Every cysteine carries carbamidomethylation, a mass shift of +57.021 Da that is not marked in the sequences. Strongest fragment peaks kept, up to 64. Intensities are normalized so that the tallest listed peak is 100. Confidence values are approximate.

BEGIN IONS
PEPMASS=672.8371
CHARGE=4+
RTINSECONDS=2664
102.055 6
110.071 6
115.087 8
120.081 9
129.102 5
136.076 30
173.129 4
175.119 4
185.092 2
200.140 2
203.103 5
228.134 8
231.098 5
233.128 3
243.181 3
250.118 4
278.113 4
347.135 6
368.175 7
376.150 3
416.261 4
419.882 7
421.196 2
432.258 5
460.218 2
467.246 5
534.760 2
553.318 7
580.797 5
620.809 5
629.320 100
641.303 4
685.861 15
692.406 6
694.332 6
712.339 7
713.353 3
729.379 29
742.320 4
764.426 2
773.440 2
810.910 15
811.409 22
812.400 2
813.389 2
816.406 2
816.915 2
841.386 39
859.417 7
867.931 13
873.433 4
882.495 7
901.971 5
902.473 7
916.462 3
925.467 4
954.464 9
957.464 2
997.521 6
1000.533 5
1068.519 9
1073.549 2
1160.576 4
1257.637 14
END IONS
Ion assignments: 882.495 = y7, 997.521 = y8, 1160.576 = y9, 580.797 = y9^2, 1257.637 = y10, 629.320 = y10^2, 419.882 = y10^3, 685.861 = y11^2, 729.379 = y12^2, 810.910 = y13^2, 867.931 = y14^2, 368.175 = b3, 467.246 = b4, 641.303 = b6, 712.339 = b7, 841.386 = b8, 421.196 = b8^2, 954.464 = b9, 1068.519 = b10, 534.760 = b10^2, 620.809 = y10-NH3^2, 859.417 = y14-NH3^2, 694.332 = b7-H2O, 813.389 = a8, 200.140 = internal LN-CO, 228.134 = internal LN, 250.118 = internal NY-CO, 278.113 = internal NY, 376.150 = internal PYD, 102.055 = imm E, 110.071 = imm H, 136.076 = imm Y, 811.409 = y13^2 13C
Best candidate: VMHVSSAELNYSLPYDSKHQIRN
Chance of being right: 0.99
Close rivals: nothing close
Chemical formula: C117H182N34O37S | Bond coverage: 13 of 22 | Protein's organism: Homo sapiens | Measured neutral mass: 2687.319 Da

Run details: Source organism: Homo sapiens. Recorded for this sample: strain: Jurkat; extract: K-GG peptide immunoprecipitation; method: SILAC triple labelling (light/medium/heavy), basic reversed-phase fractionation; fraction: basic reversed-phase fraction 8. The spectra were recorded with HCD fragmentation.